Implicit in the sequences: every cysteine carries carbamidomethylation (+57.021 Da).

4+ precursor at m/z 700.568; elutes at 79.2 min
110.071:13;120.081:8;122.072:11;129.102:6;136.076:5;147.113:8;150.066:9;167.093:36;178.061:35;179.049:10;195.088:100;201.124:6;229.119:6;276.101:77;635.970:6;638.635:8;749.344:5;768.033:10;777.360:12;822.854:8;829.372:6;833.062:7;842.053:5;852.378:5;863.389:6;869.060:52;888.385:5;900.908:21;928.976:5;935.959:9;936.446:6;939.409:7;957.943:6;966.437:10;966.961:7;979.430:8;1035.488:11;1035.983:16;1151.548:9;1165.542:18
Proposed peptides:
#1 GHPFYRGNEDTPYEAVHRHPYPC (about even)
Ions assigned: immonium H 110.071, immonium F 120.081, immonium Y 136.076, a2+ 167.093, y1+ 179.049, b2+ 195.088, y2+ 276.101, y6+ 829.372, b21+++ 842.053, y21+++ 869.060, y7+ 966.437

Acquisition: The analysed material came from Homo sapiens. Sample conditions: method: Q Exactive, LC-MS/MS. Fragmentation method: HCD.